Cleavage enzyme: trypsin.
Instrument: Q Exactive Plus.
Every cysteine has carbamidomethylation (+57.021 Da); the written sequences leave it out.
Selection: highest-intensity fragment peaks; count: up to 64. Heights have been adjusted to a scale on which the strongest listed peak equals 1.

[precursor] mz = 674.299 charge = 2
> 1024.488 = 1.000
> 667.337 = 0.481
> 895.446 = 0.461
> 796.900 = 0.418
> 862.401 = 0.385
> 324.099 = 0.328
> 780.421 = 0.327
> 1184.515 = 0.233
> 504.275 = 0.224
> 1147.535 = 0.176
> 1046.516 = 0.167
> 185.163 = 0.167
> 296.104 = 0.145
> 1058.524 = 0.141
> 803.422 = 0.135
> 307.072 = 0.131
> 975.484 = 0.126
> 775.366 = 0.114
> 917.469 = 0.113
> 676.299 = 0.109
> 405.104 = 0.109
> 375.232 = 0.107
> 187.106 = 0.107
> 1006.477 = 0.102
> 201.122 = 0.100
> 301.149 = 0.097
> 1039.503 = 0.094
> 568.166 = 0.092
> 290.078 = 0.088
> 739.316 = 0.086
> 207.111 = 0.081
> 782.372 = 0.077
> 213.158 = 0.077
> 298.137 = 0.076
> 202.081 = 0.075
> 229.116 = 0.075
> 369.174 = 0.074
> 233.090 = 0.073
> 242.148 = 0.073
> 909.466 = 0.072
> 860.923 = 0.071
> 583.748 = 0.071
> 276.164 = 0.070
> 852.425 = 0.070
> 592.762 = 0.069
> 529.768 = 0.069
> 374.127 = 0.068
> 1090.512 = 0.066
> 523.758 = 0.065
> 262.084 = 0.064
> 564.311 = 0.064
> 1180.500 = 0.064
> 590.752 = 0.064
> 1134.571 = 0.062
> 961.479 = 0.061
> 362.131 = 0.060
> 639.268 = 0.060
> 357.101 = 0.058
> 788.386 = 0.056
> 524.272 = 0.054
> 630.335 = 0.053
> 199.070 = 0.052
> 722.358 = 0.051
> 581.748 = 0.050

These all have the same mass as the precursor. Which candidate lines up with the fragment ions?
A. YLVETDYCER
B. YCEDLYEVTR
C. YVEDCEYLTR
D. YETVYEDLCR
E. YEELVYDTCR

B.

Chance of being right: 99%
Peak identities: 276.164 = y2, 375.232 = y3, 504.275 = y4, 667.337 = y5, 780.421 = y6, 895.446 = y7, 1024.488 = y8, 1184.515 = y9, 592.762 = y9^2+, 324.099 = b2, 568.166 = b4, 1006.477 = y8-H2O, 296.104 = a2, 201.122 = internal-VT, 229.116 = internal-DL, 262.084 = internal-CE-CO, 290.078 = internal-CE, 405.104 = internal-CED